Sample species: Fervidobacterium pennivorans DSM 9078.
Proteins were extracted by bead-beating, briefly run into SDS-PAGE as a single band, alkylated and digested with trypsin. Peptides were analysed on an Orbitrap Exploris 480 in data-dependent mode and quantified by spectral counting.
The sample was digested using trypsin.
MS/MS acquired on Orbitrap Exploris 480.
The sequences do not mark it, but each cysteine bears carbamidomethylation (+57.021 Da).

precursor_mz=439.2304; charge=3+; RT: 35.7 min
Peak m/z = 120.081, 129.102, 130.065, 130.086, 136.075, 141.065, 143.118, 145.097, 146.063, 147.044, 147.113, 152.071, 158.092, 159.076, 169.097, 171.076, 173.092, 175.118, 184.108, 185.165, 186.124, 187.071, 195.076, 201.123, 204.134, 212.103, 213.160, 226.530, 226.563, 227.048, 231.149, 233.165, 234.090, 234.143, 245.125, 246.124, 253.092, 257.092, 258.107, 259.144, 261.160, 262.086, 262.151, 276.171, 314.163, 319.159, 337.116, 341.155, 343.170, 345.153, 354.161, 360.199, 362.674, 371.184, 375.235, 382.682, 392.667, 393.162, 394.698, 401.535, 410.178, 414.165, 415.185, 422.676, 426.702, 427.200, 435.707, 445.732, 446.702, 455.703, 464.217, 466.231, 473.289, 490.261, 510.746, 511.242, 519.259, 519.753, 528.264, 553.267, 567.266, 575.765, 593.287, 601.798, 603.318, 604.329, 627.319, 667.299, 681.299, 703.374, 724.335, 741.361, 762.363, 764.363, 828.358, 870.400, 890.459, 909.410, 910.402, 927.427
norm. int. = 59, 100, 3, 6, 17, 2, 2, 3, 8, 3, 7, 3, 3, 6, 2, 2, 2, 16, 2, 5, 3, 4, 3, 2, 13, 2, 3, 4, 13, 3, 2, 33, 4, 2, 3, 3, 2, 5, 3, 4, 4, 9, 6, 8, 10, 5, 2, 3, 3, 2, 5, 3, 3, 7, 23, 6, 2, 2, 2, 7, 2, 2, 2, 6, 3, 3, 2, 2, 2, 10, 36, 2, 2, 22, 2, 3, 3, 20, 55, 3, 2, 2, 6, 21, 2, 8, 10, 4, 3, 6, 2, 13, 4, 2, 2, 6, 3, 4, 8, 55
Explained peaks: 120.081 [imm. F] | 158.092 [y(1)-NH3] | 159.076 [int. GE-CO] | 175.118 [y(1)] | 186.124 [b(3)-H2O++] | 187.071 [int. GE] | 201.123 [int. LS] | 233.165 [a(2)] | 245.125 [y(2)-NH3] | 253.092 [int. HD] | 261.160 [b(2)] | 262.151 [y(2)] | 276.171 [int. FK] | 314.163 [y(5)++] | 362.674 [y(6)-NH3++] | 371.184 [y(6)++] | 375.235 [y(3)] | 401.535 [y(10)+++] | 426.702 [y(7)-H2O++] | 435.707 [y(7)++] | 455.703 [y(8)-NH3++] | 464.217 [y(8)++] | 490.261 [y(4)] | 519.259 [b(9)-NH3++] | 519.753 [y(9)-NH3++] | 528.264 [y(9)++] | 593.287 [y(10)-NH3++] | 601.798 [y(10)++] | 627.319 [y(5)] | 724.335 [y(6)-NH3] | 741.361 [y(6)] | 870.400 [y(7)] | 909.410 [y(8)-H2O] | 910.402 [y(8)-NH3] | 927.427 [y(8)]
Peptide candidates:
1. IFKGENHDLSR: 0.99
Molecular formula: C57H90N18O18
Calculated mass: 1314.6680 Da
Precursor mass error: +1.0 ppm
Cleavages seen: 10 of 10
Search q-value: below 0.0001
Taxon: Fervidobacterium pennivorans
Neutral mass: 1314.669 Da
Peptide ends: one end was not made by the enzyme